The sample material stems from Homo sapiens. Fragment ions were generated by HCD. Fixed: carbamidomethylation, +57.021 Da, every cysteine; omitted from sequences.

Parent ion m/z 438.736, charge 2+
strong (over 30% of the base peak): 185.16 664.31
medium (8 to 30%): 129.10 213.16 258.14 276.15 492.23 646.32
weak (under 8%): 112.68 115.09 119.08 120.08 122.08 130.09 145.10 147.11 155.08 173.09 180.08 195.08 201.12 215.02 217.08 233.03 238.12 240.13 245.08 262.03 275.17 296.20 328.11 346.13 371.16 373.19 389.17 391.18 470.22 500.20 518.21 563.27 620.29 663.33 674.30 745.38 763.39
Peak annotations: 147.11 y1; 276.15 y2; 391.18 y3; 492.23 y4; 563.27 y5; 664.31 y6; 763.39 y7; 213.16 b2; 129.10 y1-H2O; 130.09 y1-NH3; 258.14 y2-H2O; 745.38 y7-H2O; 373.19 y7-H2O²⁺; 296.20 b3-H2O; 185.16 a2; 145.10 TA-CO internal; 155.08 TA-H2O internal; 173.09 TA internal; 201.12 VT internal; 217.08 TD internal; 245.08 DQ[Deamidated] internal; 328.11 TDQ[Deamidated]-H2O internal; 346.13 TDQ[Deamidated] internal; 389.17 TATD internal
Top hit: LVTATDQ[Deamidated]K 99%
Mods: deamidation on Q7
Theoretical neutral mass: 875.4600 Da
Bond coverage: 7 of 7
From protein: Inositol monophosphatase 1 (IMPA1, P29218)
Neutral mass: 875.457 Da
Order taken from the database: none